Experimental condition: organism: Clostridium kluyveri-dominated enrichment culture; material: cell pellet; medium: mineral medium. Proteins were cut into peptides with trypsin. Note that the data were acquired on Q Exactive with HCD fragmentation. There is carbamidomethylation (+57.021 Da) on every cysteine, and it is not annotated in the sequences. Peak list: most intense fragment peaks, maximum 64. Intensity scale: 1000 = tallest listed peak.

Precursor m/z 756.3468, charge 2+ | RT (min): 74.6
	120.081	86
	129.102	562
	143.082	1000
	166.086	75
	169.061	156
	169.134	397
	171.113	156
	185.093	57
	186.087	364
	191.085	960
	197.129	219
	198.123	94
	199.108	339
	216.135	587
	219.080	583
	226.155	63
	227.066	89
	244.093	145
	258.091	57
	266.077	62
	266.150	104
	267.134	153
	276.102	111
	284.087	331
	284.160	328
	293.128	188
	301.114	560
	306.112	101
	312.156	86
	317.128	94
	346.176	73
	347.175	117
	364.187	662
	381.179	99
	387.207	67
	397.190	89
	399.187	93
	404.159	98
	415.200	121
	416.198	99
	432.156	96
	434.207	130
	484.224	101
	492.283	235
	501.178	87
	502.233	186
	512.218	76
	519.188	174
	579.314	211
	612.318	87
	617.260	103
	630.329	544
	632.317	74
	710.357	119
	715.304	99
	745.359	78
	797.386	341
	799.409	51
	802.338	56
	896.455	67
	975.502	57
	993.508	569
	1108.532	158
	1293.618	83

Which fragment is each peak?
120.081 = imm(F); 166.086 = y1; 191.085 = a2; 219.080 = b2; 258.091 = b3-H2O; 266.150 = internal PVS-H2O; 267.134 = y2; 276.102 = b3; 284.160 = internal PVS; 301.114 = internal GQD; 306.112 = internal SMS; 312.156 = internal DPV; 317.128 = internal MGQ; 346.176 = y3-H2O; 347.175 = internal MSK; 364.187 = y3; 399.187 = internal DPVS; 404.159 = b4; 415.200 = internal PVSM; 432.156 = internal MGQD; 434.207 = internal SMSK; 492.283 = y4; 501.178 = b5-H2O; 502.233 = internal PVSMS; 519.188 = b5; 579.314 = y5; 630.329 = internal PVSMSK; 710.357 = y6; 715.304 = b7; 797.386 = y7; 802.338 = b8; 896.455 = y8; 975.502 = y9-H2O; 993.508 = y9; 1108.532 = y10; 1293.618 = y12

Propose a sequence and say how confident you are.
1) SMGQDPVSMSKPTF (prob. 99%)

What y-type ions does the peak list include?
y1, y2, y3, y4, y5, y6, y7, y8, y9, y10 and y12.

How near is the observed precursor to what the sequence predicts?
The m/z calculates to 756.3471, so the error is -0.4 ppm.

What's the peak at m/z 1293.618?
m/z 1293.618 is labelled y12, which refers to the last 12 residues (GQDPVSMSKPTF), charge 1+.